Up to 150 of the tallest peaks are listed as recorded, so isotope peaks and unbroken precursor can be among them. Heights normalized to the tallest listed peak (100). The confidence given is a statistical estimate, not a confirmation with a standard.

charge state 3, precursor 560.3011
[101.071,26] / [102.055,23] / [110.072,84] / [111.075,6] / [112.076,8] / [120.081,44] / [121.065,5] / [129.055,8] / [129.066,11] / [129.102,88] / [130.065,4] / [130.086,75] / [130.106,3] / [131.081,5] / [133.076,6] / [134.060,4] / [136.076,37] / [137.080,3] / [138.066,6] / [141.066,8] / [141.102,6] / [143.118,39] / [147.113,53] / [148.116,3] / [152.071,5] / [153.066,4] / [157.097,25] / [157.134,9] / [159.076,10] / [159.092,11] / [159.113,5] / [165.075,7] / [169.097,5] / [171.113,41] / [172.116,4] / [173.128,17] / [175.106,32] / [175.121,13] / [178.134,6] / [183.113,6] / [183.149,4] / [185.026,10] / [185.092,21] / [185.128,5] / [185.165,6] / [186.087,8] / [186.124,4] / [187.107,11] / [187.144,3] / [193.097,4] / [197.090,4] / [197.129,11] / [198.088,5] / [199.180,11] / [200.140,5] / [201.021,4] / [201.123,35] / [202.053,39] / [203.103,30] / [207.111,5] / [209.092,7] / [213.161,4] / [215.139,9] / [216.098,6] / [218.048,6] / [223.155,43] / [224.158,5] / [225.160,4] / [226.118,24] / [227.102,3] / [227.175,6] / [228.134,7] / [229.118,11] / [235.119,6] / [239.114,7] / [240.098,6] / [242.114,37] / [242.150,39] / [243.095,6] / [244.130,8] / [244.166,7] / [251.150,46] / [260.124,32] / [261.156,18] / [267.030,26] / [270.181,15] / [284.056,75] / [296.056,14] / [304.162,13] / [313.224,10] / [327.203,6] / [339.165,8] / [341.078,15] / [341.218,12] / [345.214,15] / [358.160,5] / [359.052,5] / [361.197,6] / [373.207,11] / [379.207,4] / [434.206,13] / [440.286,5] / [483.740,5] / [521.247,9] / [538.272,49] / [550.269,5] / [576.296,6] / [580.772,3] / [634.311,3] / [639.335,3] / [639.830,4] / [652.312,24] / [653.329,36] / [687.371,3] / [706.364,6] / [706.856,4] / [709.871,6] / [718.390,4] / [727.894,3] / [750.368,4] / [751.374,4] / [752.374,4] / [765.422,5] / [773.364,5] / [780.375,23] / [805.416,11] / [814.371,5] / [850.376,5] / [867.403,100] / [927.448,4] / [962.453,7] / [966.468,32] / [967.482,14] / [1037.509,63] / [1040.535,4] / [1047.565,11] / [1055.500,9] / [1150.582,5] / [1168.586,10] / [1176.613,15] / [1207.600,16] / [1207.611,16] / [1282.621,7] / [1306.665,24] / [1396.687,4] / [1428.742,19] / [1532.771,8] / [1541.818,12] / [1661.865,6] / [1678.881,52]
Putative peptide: TTGLVGLAVSQNPHER [99%]
PTMs: none; Monoisotopic mass: 1677.8798 Da; Error: +1.0 ppm; Intensity explained: 37%; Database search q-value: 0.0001; Source protein: NADH dehydrogenase [ubiquinone] 1 alpha subcomplex subunit 5 (ndufa5, Q5BJA2); Stretches of unproven order: P13-H14
Marked peaks:
- 175.12: y1 +R
- 304.16: y2 +E
- 538.27: y4 +PH
- 652.31: y5 +N
- 780.38: y6 +Q
- 867.40: y7 +S
- 434.21: y7++
- 966.47: y8 +V
- 483.74: y8++
- 1037.51: y9 +A
- 1150.58: y10 +L
- 1207.61: y11 +G
- 1306.67: y12 +V
- 203.10: b2 +TT
- 260.12: b3 +G
- 373.21: b4 +L
- 521.25: y4-NH3
- 634.31: y5-H2O
- 850.38: y7-NH3
- 185.09: b2-H2O
- 242.11: b3-H2O
- 175.11: a2
- 345.21: a4
- 1678.88: precursor
- 242.15: int GLA
- 270.18: int GLV
- 327.20: int GLVG
- 341.22: int VGLA
- 101.07: Imm-Q
- 102.06: Imm-E
- 110.07: Imm-H
- 111.08: Imm-H M+1

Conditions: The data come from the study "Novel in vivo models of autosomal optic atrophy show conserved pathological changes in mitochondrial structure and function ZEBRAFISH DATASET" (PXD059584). Origin (species): Danio rerio. Sample details: material: larval heads. Proteolysis: trypsin. Data were collected on Q Exactive. Processing: isotope clusters collapsed and converted to charge 1; other peaks left as measured.